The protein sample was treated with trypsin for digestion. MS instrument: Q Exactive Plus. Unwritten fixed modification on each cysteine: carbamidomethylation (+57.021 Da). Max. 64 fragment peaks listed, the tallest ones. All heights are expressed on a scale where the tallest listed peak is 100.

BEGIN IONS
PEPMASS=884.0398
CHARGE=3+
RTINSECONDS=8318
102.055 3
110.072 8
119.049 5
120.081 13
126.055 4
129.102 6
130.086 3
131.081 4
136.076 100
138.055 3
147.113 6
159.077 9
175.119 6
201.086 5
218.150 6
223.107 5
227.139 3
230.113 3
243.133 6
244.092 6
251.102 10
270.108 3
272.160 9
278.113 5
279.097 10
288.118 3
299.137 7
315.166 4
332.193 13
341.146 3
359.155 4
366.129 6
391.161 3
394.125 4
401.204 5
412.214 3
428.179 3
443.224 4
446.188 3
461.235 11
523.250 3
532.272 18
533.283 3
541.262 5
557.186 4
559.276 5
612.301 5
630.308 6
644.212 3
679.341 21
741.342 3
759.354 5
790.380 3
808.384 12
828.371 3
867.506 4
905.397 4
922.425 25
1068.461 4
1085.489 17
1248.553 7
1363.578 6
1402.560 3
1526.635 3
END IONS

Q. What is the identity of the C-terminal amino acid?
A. The residue is lysine (K).

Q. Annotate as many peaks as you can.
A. 147.113 y(1) +K, 218.150 y(2) +A, 332.193 y(3) +N, 461.235 y(4) +E, 532.272 y(5) +A, 679.341 y(6) +F, 808.384 y(7) +E, 922.425 y(8) +N, 1085.489 y(9) +Y, 1248.553 y(10) +Y, 1363.578 y(11) +D, 1526.635 y(12) +Y, 159.077 b(2) +SA, 272.160 b(3) +L, 401.204 b(4) +E, 559.276 b(6) +SA, 630.308 b(7) +A, 759.354 b(8) +E, 1402.560 b(13), 129.102 y(1)-H2O, 130.086 y(1)-NH3, 315.166 y(3)-NH3, 443.224 y(4)-H2O, 790.380 y(7)-H2O, 905.397 y(8)-NH3, 1068.461 y(9)-NH3, 541.262 b(6)-H2O, 612.301 b(7)-H2O, 741.342 b(8)-H2O, 828.371 b(9)-H2O, 131.081 a(2), 201.086 int(AE), 223.107 int(SY-CO), 230.113 int(SAA), 243.133 int(LE), 244.092 int(NE), 251.102 int(SY), 270.108 int(ESA-H2O), 278.113 int(YN), 279.097 int(YD), 288.118 int(ESA), 359.155 int(ESAA), 366.129 int(SYD), 391.161 int(NEF), 394.125 int(DYD), 557.186 int(YDYD), 102.055 immonium E, 120.081 immonium F, 136.076 immonium Y

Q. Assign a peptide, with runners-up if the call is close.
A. SALESAAESYDYDYYNEFAENAK (confidence 99%)

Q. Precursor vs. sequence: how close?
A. Error -2.1 ppm vs. calculated m/z 884.0416.